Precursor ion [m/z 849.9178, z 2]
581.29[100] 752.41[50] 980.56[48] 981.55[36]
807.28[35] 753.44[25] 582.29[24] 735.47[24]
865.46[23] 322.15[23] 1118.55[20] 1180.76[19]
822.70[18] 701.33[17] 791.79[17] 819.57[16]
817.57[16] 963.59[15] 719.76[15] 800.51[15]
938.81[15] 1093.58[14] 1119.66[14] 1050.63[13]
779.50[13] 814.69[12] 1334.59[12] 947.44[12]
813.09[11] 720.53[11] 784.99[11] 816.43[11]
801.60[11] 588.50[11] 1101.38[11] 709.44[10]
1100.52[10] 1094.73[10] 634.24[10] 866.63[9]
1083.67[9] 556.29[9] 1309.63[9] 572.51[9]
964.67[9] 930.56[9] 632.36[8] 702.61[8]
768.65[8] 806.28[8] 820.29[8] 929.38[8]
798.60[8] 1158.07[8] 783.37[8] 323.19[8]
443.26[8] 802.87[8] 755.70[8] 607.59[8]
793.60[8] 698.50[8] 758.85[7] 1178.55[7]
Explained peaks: 322.15 y2 +FR, 581.29 y5 +GSD, 752.41 y6 +K[+43.0058], 865.46 y7 +I, 980.56 y8 +D, 1093.58 y9 +I, 1180.76 y10 +S, 1309.63 y11 +E, 947.44 b8, 1118.55 b9 +K[+43.0058], 701.33 b6-H2O, 816.43 b7-H2O, 1100.52 b9-H2O, 582.29 y5 isotope, 753.44 y6 isotope, 866.63 y7 isotope, 981.55 y8 isotope, 1094.73 y9 isotope, 1119.66 b9 isotope
Peptide candidates: {"FLEESIDIK[+43.0058]GSDFR": "90%"}
Modifications: carbamylation on K9
Precursor error: -3.0 ppm
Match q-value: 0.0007
Neutral mass: 1697.821 Da

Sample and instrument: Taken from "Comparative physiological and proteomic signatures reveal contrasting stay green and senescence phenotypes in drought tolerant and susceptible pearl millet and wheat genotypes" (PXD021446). Species listed for the study: Triticum aestivum and [Pennisetum] glaucum subsp. monodii. The proteins were cleaved with trypsin. The fragmentation method was CID, and the measurements were made on LTQ Orbitrap Elite. MS2 resolution: low (0.5 m/z tolerance).